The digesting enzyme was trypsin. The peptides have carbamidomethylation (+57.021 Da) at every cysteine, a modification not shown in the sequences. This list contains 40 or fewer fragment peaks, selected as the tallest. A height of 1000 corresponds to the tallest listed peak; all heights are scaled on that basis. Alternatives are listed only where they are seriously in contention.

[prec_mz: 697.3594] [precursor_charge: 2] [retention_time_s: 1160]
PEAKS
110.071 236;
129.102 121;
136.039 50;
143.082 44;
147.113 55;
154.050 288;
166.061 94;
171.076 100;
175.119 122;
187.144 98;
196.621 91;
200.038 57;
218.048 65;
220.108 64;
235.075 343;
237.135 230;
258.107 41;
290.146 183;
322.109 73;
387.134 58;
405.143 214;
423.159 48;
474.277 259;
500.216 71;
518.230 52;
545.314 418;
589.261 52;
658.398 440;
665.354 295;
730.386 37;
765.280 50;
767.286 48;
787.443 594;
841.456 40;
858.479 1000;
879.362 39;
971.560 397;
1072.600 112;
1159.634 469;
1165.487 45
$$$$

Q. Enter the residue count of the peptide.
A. A total of 13 residues.

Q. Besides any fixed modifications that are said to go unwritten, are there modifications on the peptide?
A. Yes. On the peptide: oxidation on M2.

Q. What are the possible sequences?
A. SM(+15.99)STLAEIAGNRK
Match probability: 0.99

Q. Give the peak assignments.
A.
m/z 129.102: y1-18
m/z 147.113: y1
m/z 171.076: b2-64
m/z 235.075: b2
m/z 258.107: b3-64
m/z 322.109: b3
m/z 405.143: b4-18
m/z 423.159: b4
m/z 474.277: y4
m/z 518.230: b5-18
m/z 545.314: y5
m/z 589.261: b6-18
m/z 658.398: y6
m/z 665.354: precursor-64(2+)
m/z 787.443: y7
m/z 841.456: y8-17
m/z 858.479: y8
m/z 971.560: y9
m/z 1072.600: y10
m/z 1159.634: y11

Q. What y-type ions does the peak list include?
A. y1, y4, y5, y6, y7, y8, y9, y10 and y11.

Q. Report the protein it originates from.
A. ECM29 protein (SMACR_01454, A0A8S8ZUE5), residues 730 to 742.

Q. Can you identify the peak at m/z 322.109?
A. The signal at m/z 322.109 is annotated b3: the first 3 residues (SMS), charge 1+.

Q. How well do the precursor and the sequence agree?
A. The calculated value is m/z 697.3588, and the resulting error is +0.8 ppm.